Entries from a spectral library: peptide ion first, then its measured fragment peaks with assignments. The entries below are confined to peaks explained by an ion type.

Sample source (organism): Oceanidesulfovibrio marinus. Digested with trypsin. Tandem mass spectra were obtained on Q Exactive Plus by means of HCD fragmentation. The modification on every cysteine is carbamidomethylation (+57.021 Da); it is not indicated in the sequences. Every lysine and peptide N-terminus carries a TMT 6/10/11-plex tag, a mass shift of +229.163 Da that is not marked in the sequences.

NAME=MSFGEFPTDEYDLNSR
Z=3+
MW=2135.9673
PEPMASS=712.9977
104.053  84 imm M
120.081  100 imm F
230.170  32 tag ion
489.277  16 y4
604.305  17 y5
652.332  18 b4
767.368  19 y6
781.374  92 b5
928.442  36 b6
1011.435  19 y8
1112.486  18 y9
$$$$
Confidence: 0.99